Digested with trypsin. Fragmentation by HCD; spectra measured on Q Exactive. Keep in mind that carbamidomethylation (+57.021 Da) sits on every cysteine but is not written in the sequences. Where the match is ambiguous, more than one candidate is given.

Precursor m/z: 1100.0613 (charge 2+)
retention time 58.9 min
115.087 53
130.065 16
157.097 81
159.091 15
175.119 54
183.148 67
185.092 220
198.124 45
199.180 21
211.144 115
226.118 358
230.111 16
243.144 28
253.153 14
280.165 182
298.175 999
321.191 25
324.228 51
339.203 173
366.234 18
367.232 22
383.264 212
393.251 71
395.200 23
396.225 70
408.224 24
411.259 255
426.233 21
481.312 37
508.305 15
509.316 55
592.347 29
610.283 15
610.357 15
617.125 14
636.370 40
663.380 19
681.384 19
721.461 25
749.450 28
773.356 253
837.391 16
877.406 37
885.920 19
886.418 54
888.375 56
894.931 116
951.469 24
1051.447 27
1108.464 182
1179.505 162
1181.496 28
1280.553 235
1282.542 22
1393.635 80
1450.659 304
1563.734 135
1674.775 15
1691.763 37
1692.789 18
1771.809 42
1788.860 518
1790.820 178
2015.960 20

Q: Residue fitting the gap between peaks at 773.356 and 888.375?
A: With a residue mass of 115.027, aspartate (D) matches the gap of 115.019.

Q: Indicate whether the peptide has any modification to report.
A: No modifications to list.

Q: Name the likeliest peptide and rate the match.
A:
1) SPLLPQLGLTAGYDYTNGYR: high

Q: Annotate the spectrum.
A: 157.097 a2, 175.119 y1, 183.148 internal PL-28, 185.092 b2, 198.124 internal PQ-28, 211.144 internal PL, 226.118 internal PQ, 230.111 internal TAG, 280.165 b3-18, 298.175 b3, 324.228 internal PLL, 339.203 internal LPQ, 383.264 a4, 393.251 b4-18, 395.200 y3, 396.225 internal PQLG, 411.259 b4, 508.305 b5, 610.357 internal PQLGLT, 636.370 b6, 721.461 a7, 749.450 b7, 773.356 y6, 837.391 y15-18^2+, 885.920 y16-18^2+, 886.418 y16-17^2+, 888.375 y7, 894.931 y16^2+, 951.469 y17^2+, 1051.447 y8, 1108.464 y9, 1179.505 y10, 1280.553 y11, 1393.635 y12, 1450.659 y13, 1563.734 y14, 1674.775 y15-17, 1771.809 y16-17, 1788.860 y16

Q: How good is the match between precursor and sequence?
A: The calculated m/z is 1100.0577, so the error is +3.3 ppm.